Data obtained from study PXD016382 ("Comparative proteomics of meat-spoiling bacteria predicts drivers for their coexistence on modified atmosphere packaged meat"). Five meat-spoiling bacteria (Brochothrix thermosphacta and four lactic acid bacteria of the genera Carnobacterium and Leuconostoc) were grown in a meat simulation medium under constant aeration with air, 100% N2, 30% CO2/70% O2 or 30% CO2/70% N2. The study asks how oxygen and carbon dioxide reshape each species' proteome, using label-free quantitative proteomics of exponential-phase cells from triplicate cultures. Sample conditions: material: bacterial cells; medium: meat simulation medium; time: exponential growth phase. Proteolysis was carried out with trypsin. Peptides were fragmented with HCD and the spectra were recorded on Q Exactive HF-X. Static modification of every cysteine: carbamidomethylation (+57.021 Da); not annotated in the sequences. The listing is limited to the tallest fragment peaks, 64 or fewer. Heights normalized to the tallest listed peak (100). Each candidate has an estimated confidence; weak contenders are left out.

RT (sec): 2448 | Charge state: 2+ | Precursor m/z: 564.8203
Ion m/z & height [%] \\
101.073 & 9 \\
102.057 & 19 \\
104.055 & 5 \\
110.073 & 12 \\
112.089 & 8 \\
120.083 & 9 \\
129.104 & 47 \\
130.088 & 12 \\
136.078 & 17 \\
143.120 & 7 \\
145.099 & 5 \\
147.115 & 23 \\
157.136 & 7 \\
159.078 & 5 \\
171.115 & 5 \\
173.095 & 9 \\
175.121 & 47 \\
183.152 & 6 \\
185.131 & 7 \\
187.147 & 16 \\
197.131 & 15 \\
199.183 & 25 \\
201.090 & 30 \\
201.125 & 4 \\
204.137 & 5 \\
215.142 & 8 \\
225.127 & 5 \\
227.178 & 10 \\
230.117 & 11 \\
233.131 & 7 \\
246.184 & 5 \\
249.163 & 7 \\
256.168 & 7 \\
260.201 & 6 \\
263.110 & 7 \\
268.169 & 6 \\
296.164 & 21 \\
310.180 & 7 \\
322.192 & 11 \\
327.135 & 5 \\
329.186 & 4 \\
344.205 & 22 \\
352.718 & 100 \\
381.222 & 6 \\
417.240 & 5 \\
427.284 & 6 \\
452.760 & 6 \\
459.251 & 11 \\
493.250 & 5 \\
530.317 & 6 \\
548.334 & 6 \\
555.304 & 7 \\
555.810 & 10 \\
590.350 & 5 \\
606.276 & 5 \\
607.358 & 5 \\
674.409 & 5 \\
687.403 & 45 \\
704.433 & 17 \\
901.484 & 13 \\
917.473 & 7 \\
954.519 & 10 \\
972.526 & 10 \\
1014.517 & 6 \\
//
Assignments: 175.121 (y1), 704.433 (y5), 352.718 (y5++), 417.240 (y6++), 452.760 (y7++), 225.127 (b2), 296.164 (b3), 954.519 (b8), 427.284 (y3-NH3), 590.350 (y4-NH3), 687.403 (y5-NH3), 344.205 (y5-NH3++), 197.131 (a2), 268.169 (a3), 555.810 (prec-H2O++), 157.136 (internal-IA-CO), 173.095 (internal-AE-CO), 185.131 (internal-IA), 201.090 (internal-AE), 530.317 (internal-PYIR), 101.073 (Imm-Q), 102.057 (Imm-E), 112.089 (Imm-R-NH3), 136.078 (Imm-Y)
Possible peptides:
#1 (pyro)-QIAEPYIRR, 99%
PTMs: cyclisation to pyroglutamate on the N-terminus; Theoretical neutral mass: 1127.6087 Da; Precursor error: +15.3 ppm; Backbone bonds with an ion: 4 of 8; Observed mass: 1127.626 Da; Residues the ladder does not order: Q1-I2, P5-R8